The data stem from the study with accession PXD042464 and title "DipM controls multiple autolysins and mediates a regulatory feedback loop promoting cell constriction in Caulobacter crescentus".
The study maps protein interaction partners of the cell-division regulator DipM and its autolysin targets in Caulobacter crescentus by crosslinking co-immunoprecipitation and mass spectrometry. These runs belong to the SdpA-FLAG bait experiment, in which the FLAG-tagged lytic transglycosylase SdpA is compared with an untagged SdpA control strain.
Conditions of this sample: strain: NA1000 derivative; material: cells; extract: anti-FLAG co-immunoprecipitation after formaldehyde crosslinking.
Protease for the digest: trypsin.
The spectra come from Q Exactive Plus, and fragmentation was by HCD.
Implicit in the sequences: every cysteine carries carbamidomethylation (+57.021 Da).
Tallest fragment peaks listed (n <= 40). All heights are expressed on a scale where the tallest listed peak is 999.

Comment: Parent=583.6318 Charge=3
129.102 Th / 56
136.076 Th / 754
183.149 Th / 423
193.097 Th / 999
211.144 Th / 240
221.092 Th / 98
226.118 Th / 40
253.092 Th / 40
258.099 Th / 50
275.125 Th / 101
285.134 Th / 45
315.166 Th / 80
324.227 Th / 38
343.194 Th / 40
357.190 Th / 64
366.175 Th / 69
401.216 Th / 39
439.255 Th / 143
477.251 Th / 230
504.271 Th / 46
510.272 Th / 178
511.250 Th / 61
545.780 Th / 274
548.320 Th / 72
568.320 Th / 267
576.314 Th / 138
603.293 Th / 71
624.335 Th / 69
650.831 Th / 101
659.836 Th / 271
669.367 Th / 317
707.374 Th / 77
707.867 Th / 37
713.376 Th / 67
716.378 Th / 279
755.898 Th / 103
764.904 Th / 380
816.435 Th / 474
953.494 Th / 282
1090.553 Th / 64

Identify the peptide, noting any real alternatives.
GYPLLDHHFTPRPGAA (99%)

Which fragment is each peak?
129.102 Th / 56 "unassigned"
136.076 Th / 754 "imm. Y"
183.149 Th / 423 "int. PL-CO"
193.097 Th / 999 "a2"
211.144 Th / 240 "int. PL"
221.092 Th / 98 "b2"
226.118 Th / 40 "int. PGA"
253.092 Th / 40 "int. DH"
258.099 Th / 50 "unassigned"
275.125 Th / 101 "int. HH"
285.134 Th / 45 "int. HF"
315.166 Th / 80 "y4"
324.227 Th / 38 "int. PLL"
343.194 Th / 40 "unassigned"
357.190 Th / 64 "unassigned"
366.175 Th / 69 "int. LDH"
401.216 Th / 39 "unassigned"
439.255 Th / 143 "int. PLLD"
477.251 Th / 230 "y9 2+"
504.271 Th / 46 "unassigned"
510.272 Th / 178 "y14 3+"
511.250 Th / 61 "unassigned"
545.780 Th / 274 "y10 2+"
548.320 Th / 72 "unassigned"
568.320 Th / 267 "y6"
576.314 Th / 138 "int. PLLDH"
603.293 Th / 71 "y11 2+"
624.335 Th / 69 "unassigned"
650.831 Th / 101 "y12-H2O 2+"
659.836 Th / 271 "y12 2+"
669.367 Th / 317 "y7"
707.374 Th / 77 "y13-H2O 2+"
707.867 Th / 37 "y13-NH3 2+"
713.376 Th / 67 "int. PLLDHH"
716.378 Th / 279 "y13 2+"
755.898 Th / 103 "y14-H2O 2+"
764.904 Th / 380 "y14 2+"
816.435 Th / 474 "y8"
953.494 Th / 282 "y9"
1090.553 Th / 64 "y10"